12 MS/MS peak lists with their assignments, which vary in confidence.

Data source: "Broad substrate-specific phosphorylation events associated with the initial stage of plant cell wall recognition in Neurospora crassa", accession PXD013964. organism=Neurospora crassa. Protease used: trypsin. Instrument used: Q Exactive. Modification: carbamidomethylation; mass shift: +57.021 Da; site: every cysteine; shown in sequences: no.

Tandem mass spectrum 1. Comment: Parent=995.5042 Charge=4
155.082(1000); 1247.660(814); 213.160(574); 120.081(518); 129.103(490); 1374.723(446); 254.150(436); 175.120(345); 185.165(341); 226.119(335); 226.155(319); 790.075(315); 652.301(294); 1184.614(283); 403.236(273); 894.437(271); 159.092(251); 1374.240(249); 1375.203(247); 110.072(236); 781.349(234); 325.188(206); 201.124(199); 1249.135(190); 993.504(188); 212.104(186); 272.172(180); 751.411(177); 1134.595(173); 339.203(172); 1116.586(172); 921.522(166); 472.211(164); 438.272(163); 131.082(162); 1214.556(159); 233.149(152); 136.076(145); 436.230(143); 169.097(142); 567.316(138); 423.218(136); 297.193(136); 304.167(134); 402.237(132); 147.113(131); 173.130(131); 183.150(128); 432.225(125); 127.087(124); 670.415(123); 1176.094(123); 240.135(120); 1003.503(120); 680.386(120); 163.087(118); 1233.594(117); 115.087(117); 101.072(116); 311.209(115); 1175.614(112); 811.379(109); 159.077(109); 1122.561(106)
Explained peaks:
y23^2 1247.660
imm. F 120.081
internal PGV 254.150
y1 175.120
y5 652.301
y7 894.437
y26^2 1374.240
y6 781.349
internal PGGI 325.188
y8 993.504
internal PGG 212.104
b7 751.411
b11-H3PO4 1134.595
internal PGGIL 438.272
a2 131.082
b11-H2O 1214.556
y3 436.230
b20-H2O^2 1003.503
b2 159.077
y9 1122.561
Call: SAPERPLS[Phospho]NSIPGVPGGILTRPEPPSGLEVLESENFR [0.50] / SAPERPLSNS[Phospho]IPGVPGGILTRPEPPSGLEVLESENFR [0.40]

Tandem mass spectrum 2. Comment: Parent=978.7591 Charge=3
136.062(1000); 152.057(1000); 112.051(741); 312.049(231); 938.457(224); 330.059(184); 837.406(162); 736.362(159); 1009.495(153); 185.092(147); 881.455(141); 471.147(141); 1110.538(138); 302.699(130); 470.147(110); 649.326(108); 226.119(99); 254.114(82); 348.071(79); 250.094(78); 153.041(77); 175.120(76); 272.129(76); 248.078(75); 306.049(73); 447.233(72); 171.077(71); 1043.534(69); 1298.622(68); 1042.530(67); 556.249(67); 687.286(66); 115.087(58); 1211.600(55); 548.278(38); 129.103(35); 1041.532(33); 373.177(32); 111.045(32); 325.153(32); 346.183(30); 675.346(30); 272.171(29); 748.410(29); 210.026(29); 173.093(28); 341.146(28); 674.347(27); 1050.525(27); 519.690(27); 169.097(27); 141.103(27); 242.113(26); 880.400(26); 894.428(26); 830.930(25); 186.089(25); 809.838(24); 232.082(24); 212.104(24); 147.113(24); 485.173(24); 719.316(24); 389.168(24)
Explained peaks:
y9 938.457
y8 837.406
y7 736.362
y10 1009.495
y11 1110.538
y6 649.326
y1 175.120
y4 447.233
y13 1298.622
b5-H3PO4 556.249
b6-H3PO4 687.286
y12 1211.600
y5 548.278
y3 346.183
b15-H2O^2 809.838
b8-H2O^2 485.173
b14-H3PO4^2 719.316
Call: DRS[Phospho]NTMTTSTTSATTSTTATTSTTTGNR [0.35] / DRSNT[Phospho]MTTSTTSATTSTTATTSTTTGNR [0.25] / DRSNTMTTSTTS[Phospho]ATTSTTATTSTTTGNR [0.10] / DRSNTMTTS[Phospho]TTSATTSTTATTSTTTGNR [0.05] / other [0.25]

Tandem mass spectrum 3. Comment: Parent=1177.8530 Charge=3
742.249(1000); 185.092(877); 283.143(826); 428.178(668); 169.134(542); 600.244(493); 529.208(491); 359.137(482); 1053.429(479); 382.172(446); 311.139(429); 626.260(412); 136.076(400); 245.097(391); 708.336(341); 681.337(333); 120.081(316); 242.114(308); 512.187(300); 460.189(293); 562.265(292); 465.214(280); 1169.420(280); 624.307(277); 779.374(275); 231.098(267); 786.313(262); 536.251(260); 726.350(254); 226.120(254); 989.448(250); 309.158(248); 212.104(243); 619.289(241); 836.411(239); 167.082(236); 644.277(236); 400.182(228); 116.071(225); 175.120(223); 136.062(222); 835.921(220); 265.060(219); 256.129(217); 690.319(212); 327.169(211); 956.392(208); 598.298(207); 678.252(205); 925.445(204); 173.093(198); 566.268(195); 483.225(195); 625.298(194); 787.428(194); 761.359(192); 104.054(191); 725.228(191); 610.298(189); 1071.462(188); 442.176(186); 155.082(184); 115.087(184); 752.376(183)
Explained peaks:
y6 742.249
y2-H3PO4 185.092
a2 283.143
internal PSGGE 428.178
internal PM[Oxidation]N 359.137
b3 382.172
b2 311.139
imm. Y 136.076
b7-H2O 708.336
imm. F 120.081
internal PSG 242.114
internal PM[Oxidation]NT 460.189
b4-H2O 465.214
y11 1169.420
b8-H2O 779.374
b7 726.350
y6-H3PO4 644.277
y4-H3PO4 400.182
y1 116.071
y2-H2O 265.060
internal TGP 256.129
internal ATGP 327.169
y6-CH4SO 678.252
b9 925.445
b5-H2O 566.268
b4 483.225
imm. M 104.054
y6-NH3 725.228
Call: YFATTAAAQATGPLMGAATEAGNPVPSGGEPM[Oxidation]NTS[Phospho]P [0.85] / other [0.15]
Mods: oxidation on M32 and phosphorylation on S35 | Monoisotopic mass: 3530.5371 Da | Share of listed intensity explained: 51%

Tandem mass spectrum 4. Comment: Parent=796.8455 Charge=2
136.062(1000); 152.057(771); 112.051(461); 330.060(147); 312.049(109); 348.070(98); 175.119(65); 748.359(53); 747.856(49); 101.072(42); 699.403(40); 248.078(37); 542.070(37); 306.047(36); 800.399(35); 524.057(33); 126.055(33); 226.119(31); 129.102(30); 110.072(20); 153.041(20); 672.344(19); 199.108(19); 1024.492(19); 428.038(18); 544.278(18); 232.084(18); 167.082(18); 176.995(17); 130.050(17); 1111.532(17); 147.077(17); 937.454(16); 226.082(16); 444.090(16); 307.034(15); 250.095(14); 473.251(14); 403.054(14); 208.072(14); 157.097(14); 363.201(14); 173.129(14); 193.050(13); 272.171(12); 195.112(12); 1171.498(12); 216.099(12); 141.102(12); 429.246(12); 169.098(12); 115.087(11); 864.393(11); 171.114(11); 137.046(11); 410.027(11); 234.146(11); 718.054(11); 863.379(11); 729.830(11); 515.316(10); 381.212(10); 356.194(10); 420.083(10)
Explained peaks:
y1 175.119
precursor-H3PO4^2 isotope 748.359
precursor-H3PO4^2 747.856
imm. Q 101.072
y8 800.399
imm. H 110.072
y7 672.344
y10 1024.492
y6 544.278
y11 1111.532
y9 937.454
y5 473.251
b3 216.099
Call: ASGS[Phospho]VSSHQQAGGPSR [0.80] / ASGSVS[Phospho]SHQQAGGPSR [0.05] / other [0.15]

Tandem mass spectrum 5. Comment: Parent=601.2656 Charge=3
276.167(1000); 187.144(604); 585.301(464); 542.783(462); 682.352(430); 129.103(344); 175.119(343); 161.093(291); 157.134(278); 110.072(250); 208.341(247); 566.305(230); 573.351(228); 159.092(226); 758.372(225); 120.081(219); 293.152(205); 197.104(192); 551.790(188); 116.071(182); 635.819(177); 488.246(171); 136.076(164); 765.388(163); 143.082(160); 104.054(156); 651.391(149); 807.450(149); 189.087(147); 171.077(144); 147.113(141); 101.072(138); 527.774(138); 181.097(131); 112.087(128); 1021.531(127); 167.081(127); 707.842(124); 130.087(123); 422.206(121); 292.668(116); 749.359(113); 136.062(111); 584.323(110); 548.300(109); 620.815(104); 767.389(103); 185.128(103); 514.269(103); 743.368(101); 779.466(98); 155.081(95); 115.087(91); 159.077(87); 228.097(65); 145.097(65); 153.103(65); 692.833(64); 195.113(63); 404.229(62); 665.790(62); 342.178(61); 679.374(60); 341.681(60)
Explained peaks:
y11-H3PO4^2 542.783
y1 175.119
a2 161.093
imm. W 159.092
y15-H3PO4^2 758.372
y12-H3PO4^2 635.819
b2 189.087
b2-H2O 171.077
imm. R-NH3 112.087
y14-H3PO4^2 707.842
y8-H3PO4^2 422.206
y5-H3PO4^2 292.668
y5-H3PO4 584.323
y10-H3PO4^2 514.269
Call: TSTGSWGAIGSDRPSS[Phospho]R [0.45] / TSTGSWGAIGSDRPS[Phospho]SR [0.45]

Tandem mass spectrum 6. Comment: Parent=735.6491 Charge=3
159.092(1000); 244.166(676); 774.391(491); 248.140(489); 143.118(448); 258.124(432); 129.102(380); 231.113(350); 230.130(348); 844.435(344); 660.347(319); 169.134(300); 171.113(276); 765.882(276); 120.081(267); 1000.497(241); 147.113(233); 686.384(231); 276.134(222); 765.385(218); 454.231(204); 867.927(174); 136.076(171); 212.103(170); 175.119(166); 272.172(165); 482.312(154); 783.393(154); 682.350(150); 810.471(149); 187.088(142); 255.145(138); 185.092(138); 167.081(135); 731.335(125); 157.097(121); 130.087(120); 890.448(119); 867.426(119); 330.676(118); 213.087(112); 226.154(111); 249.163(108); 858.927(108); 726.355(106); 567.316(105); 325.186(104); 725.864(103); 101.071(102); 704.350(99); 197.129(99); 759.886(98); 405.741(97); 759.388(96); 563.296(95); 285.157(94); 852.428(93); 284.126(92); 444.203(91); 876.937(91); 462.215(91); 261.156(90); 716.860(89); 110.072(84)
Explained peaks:
imm. W 159.092
a2 248.140
b2-H2O 258.124
y8 844.435
y6 660.347
imm. F 120.081
b2 276.134
y1 175.119
y2 272.172
y2-NH3 255.145
y13-H3PO4^2 731.335
y6^2 330.676
a1 101.071
y5 563.296
b3-H2O 444.203
b3 462.215
Call: QFWPSS[Phospho]RPQS[Phospho]PSPSGFPR [0.65] / QFWPSSRPQS[Phospho]PS[Phospho]PSGFPR [0.10] / QFWPS[Phospho]SRPQS[Phospho]PSPSGFPR [0.10] / other [0.15]

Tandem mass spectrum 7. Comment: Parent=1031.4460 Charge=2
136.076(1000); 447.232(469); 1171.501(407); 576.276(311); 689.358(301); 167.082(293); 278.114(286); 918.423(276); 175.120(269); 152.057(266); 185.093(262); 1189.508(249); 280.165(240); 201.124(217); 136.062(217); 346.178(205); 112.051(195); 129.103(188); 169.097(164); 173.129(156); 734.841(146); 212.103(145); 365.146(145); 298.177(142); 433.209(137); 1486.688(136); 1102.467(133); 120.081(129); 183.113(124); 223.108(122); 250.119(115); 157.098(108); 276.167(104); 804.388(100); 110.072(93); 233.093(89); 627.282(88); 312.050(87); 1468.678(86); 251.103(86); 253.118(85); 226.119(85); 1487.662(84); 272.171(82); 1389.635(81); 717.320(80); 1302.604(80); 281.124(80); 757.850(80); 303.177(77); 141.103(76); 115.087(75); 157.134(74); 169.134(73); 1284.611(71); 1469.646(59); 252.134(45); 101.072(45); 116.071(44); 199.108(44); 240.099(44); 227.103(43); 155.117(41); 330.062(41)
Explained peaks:
imm. Y 136.076
y4 447.232
y5 576.276
y6 689.358
internal PS-H2O 167.082
internal YN 278.114
y8 918.423
y1 175.120
internal PS 185.093
y11-H3PO4 1189.508
internal PSL-H2O 280.165
b2 201.124
b3-H2O 346.178
a2 173.129
internal NP 212.103
internal SYN 365.146
internal PSL 298.177
y14-H3PO4 1486.688
b2-H2O 183.113
internal SY-CO 223.108
internal YN-CO 250.119
internal PS-CO 157.098
y2 276.167
y7 804.388
internal SY-H2O 233.093
internal SY 251.103
y13-H3PO4 1389.635
y12-H3PO4 1302.604
Call: LSYNPSLSS[Phospho]DNDIEGNTR [0.80] / LSYNPSLS[Phospho]SDNDIEGNTR [0.15]

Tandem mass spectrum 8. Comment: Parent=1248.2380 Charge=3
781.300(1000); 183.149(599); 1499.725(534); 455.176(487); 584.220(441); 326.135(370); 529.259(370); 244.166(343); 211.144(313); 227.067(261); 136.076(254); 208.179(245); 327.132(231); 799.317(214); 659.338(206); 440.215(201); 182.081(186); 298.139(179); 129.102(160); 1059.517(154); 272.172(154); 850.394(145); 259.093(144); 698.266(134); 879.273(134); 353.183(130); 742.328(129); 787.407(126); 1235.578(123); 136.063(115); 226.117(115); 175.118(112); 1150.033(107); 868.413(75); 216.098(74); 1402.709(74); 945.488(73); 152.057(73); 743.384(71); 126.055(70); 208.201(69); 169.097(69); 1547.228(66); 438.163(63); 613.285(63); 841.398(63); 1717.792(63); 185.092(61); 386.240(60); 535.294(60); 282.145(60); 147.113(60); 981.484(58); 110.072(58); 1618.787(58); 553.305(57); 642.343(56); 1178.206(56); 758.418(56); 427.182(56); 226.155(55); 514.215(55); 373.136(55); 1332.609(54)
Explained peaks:
a2 183.149
y13-H2O 1499.725
y4 529.259
b2 211.144
internal PPSAS 440.215
y9 1059.517
y2 272.172
internal PPSA 353.183
y22-H3PO4^2 1235.578
y1 175.118
y12 1402.709
y8 945.488
y6 743.384
y32-H3PO4^2 1717.792
b6-H2O 535.294
internal PPS 282.145
b10 981.484
y14 1618.787
b6 553.305
y5 642.343
y32^3 1178.206
y24-H3PO4^2 1332.609
Call: LPPSASPETTPPSPS[Phospho]PEKEDTDETINTTTLPCPR [0.50] / LPPSASPETTPPS[Phospho]PSPEKEDTDETINTTTLPCPR [0.35] / other [0.15]

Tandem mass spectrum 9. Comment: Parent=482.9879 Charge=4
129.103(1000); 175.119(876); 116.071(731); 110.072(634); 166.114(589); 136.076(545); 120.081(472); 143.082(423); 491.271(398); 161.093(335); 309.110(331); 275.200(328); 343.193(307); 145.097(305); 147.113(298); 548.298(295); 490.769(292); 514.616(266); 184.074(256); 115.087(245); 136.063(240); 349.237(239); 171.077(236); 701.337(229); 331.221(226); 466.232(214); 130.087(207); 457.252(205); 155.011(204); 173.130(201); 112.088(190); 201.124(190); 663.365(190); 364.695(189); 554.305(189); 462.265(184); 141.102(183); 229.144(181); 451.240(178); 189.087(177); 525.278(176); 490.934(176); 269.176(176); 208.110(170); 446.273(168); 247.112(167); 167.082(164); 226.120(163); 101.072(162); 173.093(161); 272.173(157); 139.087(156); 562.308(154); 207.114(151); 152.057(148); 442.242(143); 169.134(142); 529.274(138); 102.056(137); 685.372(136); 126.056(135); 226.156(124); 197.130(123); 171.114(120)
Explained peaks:
y1 175.119
y2^2 166.114
a2 161.093
y6^2 343.193
y9^2 490.769
b2-H2O 171.077
y2 331.221
imm. R-NH3 112.088
b2 189.087
y10-H3PO4^2 525.278
y8^2 442.242
b7 685.372
Call: STTAARPPS[Phospho]PPTPAADRR [0.85] / other [0.15]
Mods: phosphorylation on S9 | Monoisotopic mass: 1927.9265 Da | Share of listed intensity explained: 22% | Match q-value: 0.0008

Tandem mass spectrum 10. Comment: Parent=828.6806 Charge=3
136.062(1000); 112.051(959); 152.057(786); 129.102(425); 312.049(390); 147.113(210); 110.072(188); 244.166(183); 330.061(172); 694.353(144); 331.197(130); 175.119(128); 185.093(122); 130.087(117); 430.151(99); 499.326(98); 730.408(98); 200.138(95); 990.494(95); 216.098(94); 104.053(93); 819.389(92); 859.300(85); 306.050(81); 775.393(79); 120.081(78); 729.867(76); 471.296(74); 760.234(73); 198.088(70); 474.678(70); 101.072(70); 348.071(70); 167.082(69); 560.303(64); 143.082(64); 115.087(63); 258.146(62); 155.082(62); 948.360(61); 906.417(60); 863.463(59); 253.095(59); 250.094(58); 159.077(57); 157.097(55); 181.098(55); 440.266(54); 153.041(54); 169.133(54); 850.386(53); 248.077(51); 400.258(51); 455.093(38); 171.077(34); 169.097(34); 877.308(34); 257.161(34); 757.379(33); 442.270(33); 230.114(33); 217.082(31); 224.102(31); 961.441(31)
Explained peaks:
y1-H2O 129.102
y1 147.113
imm. H 110.072
y2 244.166
y3 331.197
y1-NH3 130.087
b7-H2O^2 430.151
y9 990.494
imm. M 104.053
b7-H2O 859.300
y7 775.393
b6-H2O 760.234
b8^2 474.678
imm. Q 101.072
y5 560.303
b8 948.360
b2 253.095
y3-H2O^2 157.097
b7 877.308
y7-H2O 757.379
Call: HDS[Phospho]QETVAATDMQSQSQTQSPK [0.80] / HDSQET[Phospho]VAATDMQSQSQTQSPK [0.10]

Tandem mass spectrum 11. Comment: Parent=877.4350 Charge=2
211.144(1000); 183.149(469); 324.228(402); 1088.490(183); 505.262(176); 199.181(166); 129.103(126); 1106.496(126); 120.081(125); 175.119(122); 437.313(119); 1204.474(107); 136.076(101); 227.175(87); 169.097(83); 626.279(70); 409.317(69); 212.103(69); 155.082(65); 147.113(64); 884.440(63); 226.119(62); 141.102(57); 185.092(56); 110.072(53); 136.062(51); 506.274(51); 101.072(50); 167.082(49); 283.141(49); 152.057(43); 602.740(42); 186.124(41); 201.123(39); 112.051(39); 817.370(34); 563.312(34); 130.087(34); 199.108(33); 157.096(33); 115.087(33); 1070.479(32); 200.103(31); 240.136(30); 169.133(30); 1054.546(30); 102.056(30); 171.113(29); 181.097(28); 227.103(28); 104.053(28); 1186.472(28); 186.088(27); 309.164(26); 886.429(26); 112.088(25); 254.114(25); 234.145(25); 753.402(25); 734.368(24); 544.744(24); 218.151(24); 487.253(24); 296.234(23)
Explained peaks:
b3 324.228
y5 505.262
a2 199.181
y1-H2O 129.103
y12-H3PO4 1106.496
b4 437.313
y12 1204.474
b2 227.175
a4 409.317
y1 147.113
y12^2 602.740
y1-NH3 130.087
y12-H2O 1186.472
y2 234.145
y5-H2O 487.253
a3 296.234
Call: IIPLLPSSSSSS[Phospho]PSSSK [0.50] / IIPLLPSSSS[Phospho]SSPSSSK [0.10] / IIPLLPSSS[Phospho]SSSPSSSK [0.10] / IIPLLPSSSSS[Phospho]SPSSSK [0.10] / other [0.20]

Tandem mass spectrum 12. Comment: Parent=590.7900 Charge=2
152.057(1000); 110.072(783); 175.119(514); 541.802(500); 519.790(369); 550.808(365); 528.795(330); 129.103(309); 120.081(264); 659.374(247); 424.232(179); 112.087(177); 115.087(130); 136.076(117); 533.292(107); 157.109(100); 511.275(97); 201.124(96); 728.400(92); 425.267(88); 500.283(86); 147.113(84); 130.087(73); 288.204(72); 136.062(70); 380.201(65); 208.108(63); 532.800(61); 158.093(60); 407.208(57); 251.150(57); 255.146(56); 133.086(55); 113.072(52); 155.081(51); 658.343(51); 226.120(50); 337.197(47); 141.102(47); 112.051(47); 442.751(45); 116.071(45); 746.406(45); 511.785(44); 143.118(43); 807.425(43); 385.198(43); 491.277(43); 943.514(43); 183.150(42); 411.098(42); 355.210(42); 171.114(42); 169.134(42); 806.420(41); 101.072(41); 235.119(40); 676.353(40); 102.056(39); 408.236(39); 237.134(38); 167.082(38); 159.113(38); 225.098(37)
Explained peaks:
imm. H 110.072
y1 175.119
precursor-H3PO4^2 541.802
y5 659.374
b4-H3PO4 424.232
imm. R-NH3 112.087
y1-H2O 157.109
y6-H3PO4 728.400
y3 425.267
y2 288.204
y1-NH3 158.093
b6-H3PO4 658.343
b3-H2O 337.197
y7-H3PO4^2 442.751
y8-H3PO4^2 491.277
b3 355.210
a2 171.114
y3-NH3 408.236
Call: TPRS[Phospho]PHHLR [0.90] / T[Phospho]PRSPHHLR [0.05]
Mods: phosphorylation on S4 | Monoisotopic mass: 1179.5662 Da | Share of listed intensity explained: 39% | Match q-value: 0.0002